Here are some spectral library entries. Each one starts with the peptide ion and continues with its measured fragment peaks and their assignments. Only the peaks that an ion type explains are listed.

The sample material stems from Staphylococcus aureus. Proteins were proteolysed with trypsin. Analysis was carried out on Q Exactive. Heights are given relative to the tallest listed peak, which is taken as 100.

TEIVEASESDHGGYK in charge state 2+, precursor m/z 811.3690
185.164 11 int(IV-CO)
203.102 28 a2
213.159 14 int(IV)
231.097 90 b2
344.180 66 b3
424.218 21 y4
443.252 17 b4
561.276 43 y5
572.285 11 b5
590.247 16 y11 2+
687.323 11 y13-H2O 2+
763.335 23 y7
892.376 20 y8
979.409 96 y9
1050.447 100 y10
1161.478 20 y11-H2O
1179.490 99 y11
1278.558 86 y12
1391.637 23 y13
Estimated confidence: secure

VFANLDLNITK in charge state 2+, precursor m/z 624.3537
120.081 45 immonium F
219.149 70 a2
228.134 7 int(NL)
247.143 37 b2
318.180 7 b3
333.155 9 int(FAN)
343.161 8 int(NLD)
361.244 7 y3
414.198 6 int(ANLD)
456.244 10 int(NLDL)
475.286 13 y4
588.371 23 y5
703.397 37 y6
816.480 26 y7
930.524 39 y8
984.531 13 y9-NH3
1001.561 100 y9
1148.628 17 y10
Estimated confidence: secure